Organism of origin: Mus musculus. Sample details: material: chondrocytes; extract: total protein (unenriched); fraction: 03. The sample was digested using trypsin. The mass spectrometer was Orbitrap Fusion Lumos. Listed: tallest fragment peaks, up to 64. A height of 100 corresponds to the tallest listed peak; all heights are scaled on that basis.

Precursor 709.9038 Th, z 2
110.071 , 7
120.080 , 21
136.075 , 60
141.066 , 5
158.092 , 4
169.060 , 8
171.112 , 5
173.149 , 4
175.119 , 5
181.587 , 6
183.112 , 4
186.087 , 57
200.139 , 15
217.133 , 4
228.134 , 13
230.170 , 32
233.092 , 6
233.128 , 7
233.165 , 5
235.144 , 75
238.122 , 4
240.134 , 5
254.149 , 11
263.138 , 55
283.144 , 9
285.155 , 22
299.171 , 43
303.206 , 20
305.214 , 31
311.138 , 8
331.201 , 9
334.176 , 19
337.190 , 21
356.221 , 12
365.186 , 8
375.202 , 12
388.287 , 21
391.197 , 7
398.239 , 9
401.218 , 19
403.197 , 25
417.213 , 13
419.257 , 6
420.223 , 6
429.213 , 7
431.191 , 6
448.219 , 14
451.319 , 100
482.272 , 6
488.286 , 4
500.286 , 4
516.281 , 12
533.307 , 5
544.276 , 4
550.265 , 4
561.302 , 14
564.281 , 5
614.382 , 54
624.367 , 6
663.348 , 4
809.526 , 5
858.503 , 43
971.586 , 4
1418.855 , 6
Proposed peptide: YVANLFPYK(tmtpro) - very high
Elemental formula: C64[13C]7H104N12[15N]2O16; Calculated mass: 1417.7930 Da; Bonds covered: 6 of 8; From protein: Inorganic pyrophosphatase (Ppa1, Q9D819); Protein positions: 80-88; Order taken from the database: Y1-V2, F6-P7
Matched peaks:
120.080: imm. F
136.075: imm. Y
158.092: internal-AN-CO
171.112: internal-VA
186.087: internal-AN
200.139: internal-NL-CO
228.134: internal-NL
235.144: a2
263.138: b2
285.155: internal-VAN
299.171: internal-ANL
305.214: tag ion
334.176: b3
375.202: internal-NLF
398.239: internal-VANL
420.223: a4
431.191: b4-NH3
448.219: b4
451.319: y1
533.307: a5
544.276: b5-NH3
561.302: b5
614.382: y2
858.503: y4
971.586: y5